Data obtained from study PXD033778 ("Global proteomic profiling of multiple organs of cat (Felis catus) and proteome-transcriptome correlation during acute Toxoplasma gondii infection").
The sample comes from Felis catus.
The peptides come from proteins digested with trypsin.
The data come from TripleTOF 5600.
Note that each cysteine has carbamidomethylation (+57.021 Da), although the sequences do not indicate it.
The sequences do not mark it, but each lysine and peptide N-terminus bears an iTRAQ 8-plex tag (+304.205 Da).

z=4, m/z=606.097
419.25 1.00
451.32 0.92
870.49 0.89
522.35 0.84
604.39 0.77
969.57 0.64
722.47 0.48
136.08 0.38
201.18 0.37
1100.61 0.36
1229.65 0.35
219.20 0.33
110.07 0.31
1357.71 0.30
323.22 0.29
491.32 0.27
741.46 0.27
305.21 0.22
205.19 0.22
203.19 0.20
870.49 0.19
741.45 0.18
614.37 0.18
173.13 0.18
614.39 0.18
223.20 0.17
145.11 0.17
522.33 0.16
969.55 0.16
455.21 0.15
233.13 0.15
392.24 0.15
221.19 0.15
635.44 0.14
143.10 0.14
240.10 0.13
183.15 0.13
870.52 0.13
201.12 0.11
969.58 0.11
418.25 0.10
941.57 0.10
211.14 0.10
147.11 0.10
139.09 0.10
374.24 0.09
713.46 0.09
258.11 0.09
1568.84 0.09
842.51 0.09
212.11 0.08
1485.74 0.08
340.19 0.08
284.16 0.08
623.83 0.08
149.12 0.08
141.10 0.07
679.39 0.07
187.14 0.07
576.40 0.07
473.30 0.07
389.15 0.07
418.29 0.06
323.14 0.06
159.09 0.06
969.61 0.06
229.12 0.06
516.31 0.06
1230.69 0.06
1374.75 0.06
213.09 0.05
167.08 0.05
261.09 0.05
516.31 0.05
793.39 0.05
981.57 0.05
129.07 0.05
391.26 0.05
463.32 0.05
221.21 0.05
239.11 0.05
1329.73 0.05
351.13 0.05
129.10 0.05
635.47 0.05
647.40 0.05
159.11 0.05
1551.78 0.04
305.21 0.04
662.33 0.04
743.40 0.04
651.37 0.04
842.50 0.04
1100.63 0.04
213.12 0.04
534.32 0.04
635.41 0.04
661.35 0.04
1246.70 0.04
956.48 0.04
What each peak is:
451.32	y1+ +K
522.35	y2+ +A
635.44	y3+ +I
722.47	y4+ +S
392.24	b1+ +S
491.32	b2+ +V
604.39	b3+ +L
741.46	b4+ +H
870.49	b5+ +E
969.57	b6+ +V
1100.61	b7+ +M
1229.65	b8+ +E
1357.71	b9+ +Q
473.30	b2-H2O+
463.32	a2+
576.40	a3+
713.46	a4+
842.51	a5+
941.57	a6+
173.13	int. LS-CO
201.12	int. LS
261.09	int. ME
389.15	int. MEQ
110.07	H immonium
305.21	intact tag
First choice: SVLHEVMEQQTLSIAK, 99%
PTMs: only the fixed ones
Monoisotopic mass: 2420.3559 Da
Backbone bonds with an ion: 13 of 15
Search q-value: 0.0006
Observed mass: 2420.359 Da
Residues the ladder does not order: Q10-L12